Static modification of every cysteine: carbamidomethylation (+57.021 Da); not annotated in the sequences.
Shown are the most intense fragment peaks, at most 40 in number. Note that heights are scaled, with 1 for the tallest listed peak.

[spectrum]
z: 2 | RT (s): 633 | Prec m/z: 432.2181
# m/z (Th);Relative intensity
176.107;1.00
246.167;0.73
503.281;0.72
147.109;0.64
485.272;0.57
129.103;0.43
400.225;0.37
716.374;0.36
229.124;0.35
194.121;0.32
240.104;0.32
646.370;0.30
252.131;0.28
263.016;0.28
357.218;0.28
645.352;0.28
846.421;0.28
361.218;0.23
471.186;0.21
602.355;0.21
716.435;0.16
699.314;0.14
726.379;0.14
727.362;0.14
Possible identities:
1. M(ox)NVEQVK - 99%
Modified residues: oxidation on M1
Formula: C35H62N10O13S
Calculated mass: 862.4219 Da
Precursor mass error: -0.2 ppm
Share of listed intensity explained: 42%
Cleavages seen: 4 of 6
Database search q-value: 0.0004
Residues the ladder does not order: E4-V6
Assignments: 129.103 (y1-18), 147.109 (y1), 357.218 (y3-17), 400.225 (p-64^2), 485.272 (y4-18), 503.281 (y4), 602.355 (y5), 699.314 (b6-18), 716.374 (y6)

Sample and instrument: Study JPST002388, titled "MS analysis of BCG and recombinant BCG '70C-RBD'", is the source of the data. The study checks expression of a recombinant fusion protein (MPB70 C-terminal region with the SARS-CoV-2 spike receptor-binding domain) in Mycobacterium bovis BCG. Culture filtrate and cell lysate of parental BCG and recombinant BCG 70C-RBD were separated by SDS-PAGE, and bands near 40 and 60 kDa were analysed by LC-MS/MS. Sample details: organism: Mycobacterium bovis BCG; medium: Sauton medium; extract: SDS-PAGE gel band, in-gel trypsin digest. Proteolysis: trypsin. MS used: TripleTOF 5600.